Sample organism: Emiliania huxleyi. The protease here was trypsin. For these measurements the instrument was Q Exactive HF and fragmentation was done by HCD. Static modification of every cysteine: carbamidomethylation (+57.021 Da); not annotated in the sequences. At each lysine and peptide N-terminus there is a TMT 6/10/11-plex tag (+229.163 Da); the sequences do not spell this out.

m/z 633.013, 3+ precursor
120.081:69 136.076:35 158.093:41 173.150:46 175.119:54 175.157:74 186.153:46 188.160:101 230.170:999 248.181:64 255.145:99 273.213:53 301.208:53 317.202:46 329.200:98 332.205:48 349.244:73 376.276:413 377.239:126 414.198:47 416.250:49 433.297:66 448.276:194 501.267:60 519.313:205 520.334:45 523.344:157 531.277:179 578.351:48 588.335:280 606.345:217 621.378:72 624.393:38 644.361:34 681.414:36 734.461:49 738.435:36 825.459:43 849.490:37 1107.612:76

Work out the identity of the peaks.
y1 +K	376.28
y2 +F	523.34
y3 +T	624.39
y4 +G	681.41
y5 +G	738.44
b1 +F	377.24
b2 +A	448.28
b3 +A	519.31
b4 +S	606.35
y4-H2O^2	332.21
b4-H2O	588.34
a1	349.24
a4	578.35
immonium F	120.08
cleaved tag	230.17

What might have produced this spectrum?
FAASPPSGGASGGTFK
Estimated confidence: firm, 99%

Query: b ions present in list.
b1, b2, b3 and b4.